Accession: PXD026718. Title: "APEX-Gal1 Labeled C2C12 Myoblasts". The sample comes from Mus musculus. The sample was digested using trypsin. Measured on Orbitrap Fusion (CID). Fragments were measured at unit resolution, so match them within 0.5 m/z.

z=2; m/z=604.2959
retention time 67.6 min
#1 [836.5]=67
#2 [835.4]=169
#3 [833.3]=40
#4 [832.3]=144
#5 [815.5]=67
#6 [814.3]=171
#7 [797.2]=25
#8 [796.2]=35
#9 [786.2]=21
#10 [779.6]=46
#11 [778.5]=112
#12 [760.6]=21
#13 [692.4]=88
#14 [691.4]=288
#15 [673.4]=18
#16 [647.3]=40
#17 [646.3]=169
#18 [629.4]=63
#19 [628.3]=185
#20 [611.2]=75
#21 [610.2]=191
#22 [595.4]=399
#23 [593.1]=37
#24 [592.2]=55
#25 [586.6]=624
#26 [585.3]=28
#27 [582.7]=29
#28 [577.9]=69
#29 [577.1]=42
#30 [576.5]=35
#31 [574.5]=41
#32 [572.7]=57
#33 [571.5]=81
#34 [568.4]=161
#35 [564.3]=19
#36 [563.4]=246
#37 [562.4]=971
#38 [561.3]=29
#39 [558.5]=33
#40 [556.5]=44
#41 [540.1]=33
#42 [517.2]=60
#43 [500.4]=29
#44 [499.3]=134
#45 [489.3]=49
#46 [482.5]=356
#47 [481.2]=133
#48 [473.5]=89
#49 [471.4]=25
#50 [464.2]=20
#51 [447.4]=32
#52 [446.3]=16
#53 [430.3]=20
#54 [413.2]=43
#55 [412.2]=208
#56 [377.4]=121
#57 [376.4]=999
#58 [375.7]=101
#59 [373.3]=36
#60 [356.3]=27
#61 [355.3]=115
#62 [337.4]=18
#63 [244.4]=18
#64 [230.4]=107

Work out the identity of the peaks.
376.4  y1 +K(tmt)
562.4  y2 +W
691.4  y3 +E
778.5  y4 +S
835.4  y5 +G
482.5  y6^2 +Q
373.3  b3 +EDQ
430.3  b4 +G
517.2  b5 +S
646.3  b6 +E
832.3  b7 +W
673.4  y3-18
355.3  b3-18
412.2  b4-18
499.3  b5-18
628.3  b6-18
814.3  b7-18
595.4  precursor-18^2
356.3  b3-18 iso1
377.4  y1 iso1
500.4  b5-18 iso1
563.4  y2 iso1
629.4  b6-18 iso1
647.3  b6 iso1
692.4  y3 iso1
779.6  y4 iso1
815.5  b7-18 iso1
833.3  b7 iso1
836.5  y5 iso1

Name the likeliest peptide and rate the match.
EDQGSEWK(tmt) 99%

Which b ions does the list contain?
b3, b4, b5, b6 and b7.

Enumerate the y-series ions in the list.
y1, y2, y3, y4, y5 and y6.